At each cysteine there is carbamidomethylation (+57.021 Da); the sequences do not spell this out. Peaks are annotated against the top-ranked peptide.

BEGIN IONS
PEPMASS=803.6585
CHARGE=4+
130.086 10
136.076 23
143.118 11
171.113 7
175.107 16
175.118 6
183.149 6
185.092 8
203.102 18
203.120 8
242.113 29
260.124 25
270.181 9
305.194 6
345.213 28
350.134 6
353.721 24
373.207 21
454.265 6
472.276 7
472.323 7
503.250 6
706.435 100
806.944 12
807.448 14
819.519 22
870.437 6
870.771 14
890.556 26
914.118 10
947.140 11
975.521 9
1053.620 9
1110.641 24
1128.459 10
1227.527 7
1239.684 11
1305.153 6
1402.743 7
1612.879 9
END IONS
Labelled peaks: 175.118 (y1 +R), 472.323 (y4 +AIL), 305.194 (y5^2 +H), 706.435 (y6 +P), 353.721 (y6^2), 819.519 (y7 +L), 890.556 (y8 +A), 1053.620 (y9 +Y), 1110.641 (y10 +G), 1239.684 (y11 +E), 1402.743 (y12 +Y), 1612.879 (y14 +PI), 806.944 (y14^2), 1305.153 (y24^2), 870.437 (y24^3), 947.140 (y26^3 +VM), 203.102 (b2 +TT), 260.124 (b3 +G), 373.207 (b4 +I), 472.276 (b5 +V), 185.092 (b2-18), 242.113 (b3-18), 454.265 (b5-18), 175.107 (a2), 345.213 (a4), 143.118 (int GI-28), 171.113 (int GI), 270.181 (int GIV), 350.134 (int YEG), 503.250 (int PIYE), 136.076 (imm(Y)), 807.448 (y14^2+i), 870.771 (y24^3+i)
Hits: {"TTGIVMDS(+27.99)GDGVTHTVPIYEGYALPHAILR": 0.50, "TTGIVMDSGDGVT(+27.99)HTVPIYEGYALPHAILR": 0.25, "TTGIVMDSGDGVTHT(+27.99)VPIYEGYALPHAILR": 0.05}
The site of the modification is ambiguous.

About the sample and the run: The sample derives from Homo sapiens. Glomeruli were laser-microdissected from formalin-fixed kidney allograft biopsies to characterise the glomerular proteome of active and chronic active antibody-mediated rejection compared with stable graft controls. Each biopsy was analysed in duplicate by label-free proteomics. Enzyme used for proteolysis: trypsin. Measured on Orbitrap Fusion Lumos.